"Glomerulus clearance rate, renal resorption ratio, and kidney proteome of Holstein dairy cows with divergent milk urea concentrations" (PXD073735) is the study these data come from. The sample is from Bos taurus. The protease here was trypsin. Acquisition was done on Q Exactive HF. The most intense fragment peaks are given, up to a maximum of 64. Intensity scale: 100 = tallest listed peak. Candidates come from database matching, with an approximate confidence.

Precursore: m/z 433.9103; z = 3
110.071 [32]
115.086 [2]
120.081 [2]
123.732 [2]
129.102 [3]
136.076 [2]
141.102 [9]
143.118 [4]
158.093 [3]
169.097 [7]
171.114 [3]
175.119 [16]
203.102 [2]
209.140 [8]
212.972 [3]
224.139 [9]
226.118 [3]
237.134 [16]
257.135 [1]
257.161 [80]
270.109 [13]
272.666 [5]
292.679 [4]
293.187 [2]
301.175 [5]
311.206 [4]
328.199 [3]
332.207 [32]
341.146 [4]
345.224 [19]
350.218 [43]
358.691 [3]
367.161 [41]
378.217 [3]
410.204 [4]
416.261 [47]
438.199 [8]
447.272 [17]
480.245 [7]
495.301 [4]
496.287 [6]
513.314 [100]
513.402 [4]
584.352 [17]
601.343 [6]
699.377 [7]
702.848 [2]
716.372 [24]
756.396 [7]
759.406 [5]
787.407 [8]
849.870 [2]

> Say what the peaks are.
175.119 -> y1 +R, 345.224 -> y3 +GL, 416.261 -> y4 +A, 513.314 -> y5 +P, 257.161 -> y5²⁺, 584.352 -> y6 +A, 292.679 -> y6²⁺, 699.377 -> y7 +D, 756.396 -> y8 +G, 237.134 -> b2 +HV, 350.218 -> b3 +L, 447.272 -> b4 +P, 224.139 -> b4²⁺, 272.666 -> b5²⁺ +P, 601.343 -> b6 +G, 301.175 -> b6²⁺, 716.372 -> b7 +D, 358.691 -> b7²⁺, 787.407 -> b8 +A, 158.093 -> y1-NH3, 328.199 -> y3-NH3, 496.287 -> y5-NH3, 332.207 -> b3-H2O, 209.140 -> a2, 141.102 -> int AP-CO, 143.118 -> int GL-CO, 169.097 -> int AP, 171.114 -> int GL, 226.118 -> int PAG, 270.109 -> int PGD, 341.146 -> int PGDA, 367.161 -> int PPGD, 438.199 -> int PPGDA, 110.071 -> imm. H

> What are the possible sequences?
#1 HVLPPGDAPAGLR (99%)